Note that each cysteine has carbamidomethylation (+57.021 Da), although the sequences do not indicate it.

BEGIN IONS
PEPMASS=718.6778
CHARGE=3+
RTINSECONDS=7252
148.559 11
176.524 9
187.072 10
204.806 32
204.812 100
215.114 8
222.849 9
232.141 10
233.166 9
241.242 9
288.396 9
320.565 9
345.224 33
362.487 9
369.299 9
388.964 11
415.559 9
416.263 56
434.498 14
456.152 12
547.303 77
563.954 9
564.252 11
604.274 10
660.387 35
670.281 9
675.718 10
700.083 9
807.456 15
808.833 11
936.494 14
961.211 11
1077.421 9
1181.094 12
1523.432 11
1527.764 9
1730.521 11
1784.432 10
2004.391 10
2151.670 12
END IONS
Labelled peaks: y2 = 232.141, y3 = 345.224, y4 = 416.263, y5 = 547.303, y6 = 660.387, y7 = 807.456, y8 = 936.494, b6 = 604.274, y2-NH3 = 215.114
Sequences that fit:
1. DGNGFIEAGELDEFLMALGR (very likely)
Chemical formula: C94H144N24O32S
Theoretical neutral mass: 2153.0099 Da
Precursor error: +0.8 ppm
Share of listed intensity explained: 38%
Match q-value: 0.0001
Observed mass: 2153.012 Da

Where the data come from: Digestion enzyme: trypsin. Spectra were acquired on Q Exactive.